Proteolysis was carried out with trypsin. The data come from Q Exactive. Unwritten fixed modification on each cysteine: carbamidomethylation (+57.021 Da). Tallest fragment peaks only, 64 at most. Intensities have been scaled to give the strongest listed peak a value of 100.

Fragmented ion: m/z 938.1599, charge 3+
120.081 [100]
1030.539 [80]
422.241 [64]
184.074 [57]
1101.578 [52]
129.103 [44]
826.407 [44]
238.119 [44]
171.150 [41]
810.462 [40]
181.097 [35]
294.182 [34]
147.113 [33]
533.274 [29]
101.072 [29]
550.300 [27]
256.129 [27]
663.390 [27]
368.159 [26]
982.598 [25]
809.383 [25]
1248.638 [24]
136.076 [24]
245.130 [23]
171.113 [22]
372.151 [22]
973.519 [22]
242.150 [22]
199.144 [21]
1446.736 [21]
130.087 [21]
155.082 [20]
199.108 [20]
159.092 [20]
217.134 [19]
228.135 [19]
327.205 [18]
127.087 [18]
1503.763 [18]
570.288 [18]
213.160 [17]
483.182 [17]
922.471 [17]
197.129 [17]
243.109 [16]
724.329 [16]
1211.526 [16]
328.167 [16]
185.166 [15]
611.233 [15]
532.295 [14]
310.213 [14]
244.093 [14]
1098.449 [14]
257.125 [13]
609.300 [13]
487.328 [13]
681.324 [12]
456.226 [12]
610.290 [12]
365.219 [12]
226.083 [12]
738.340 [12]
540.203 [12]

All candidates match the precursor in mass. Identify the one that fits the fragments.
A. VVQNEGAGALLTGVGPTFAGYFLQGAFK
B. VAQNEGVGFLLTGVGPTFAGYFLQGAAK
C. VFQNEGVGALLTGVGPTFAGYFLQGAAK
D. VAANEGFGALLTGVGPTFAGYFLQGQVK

Choose A, VVQNEGAGALLTGVGPTFAGYFLQGAFK.

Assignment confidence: 0.99
Annotated peaks: 147.113 = y1; 294.182 = y2; 365.219 = y3; 422.241 = y4; 550.300 = y5; 663.390 = y6; 810.462 = y7; 973.519 = y8; 1030.539 = y9; 1101.578 = y10; 1248.638 = y11; 1446.736 = y13; 1503.763 = y14; 199.144 = b2; 327.205 = b3; 570.288 = b5; 826.407 = b9; 129.103 = y1-H2O; 130.087 = y1-NH3; 533.274 = y5-NH3; 609.300 = b6-H2O; 610.290 = b6-NH3; 681.324 = b7-NH3; 738.340 = b8-NH3; 809.383 = b9-NH3; 922.471 = b10-NH3; 171.150 = a2; 127.087 = internal GP-CO; 155.082 = internal GP; 171.113 = internal PT-CO; 181.097 = internal PT-H2O; 199.108 = internal PT; 226.083 = internal NE-H2O; 228.135 = internal VQ; 238.119 = internal GPT-H2O; 242.150 = internal LQ; 243.109 = internal QN; 244.093 = internal NE; 256.129 = internal GPT; 257.125 = internal QGA; 368.159 = internal GYF; 372.151 = internal QNE; 101.072 = immonium Q; 120.081 = immonium F; 136.076 = immonium Y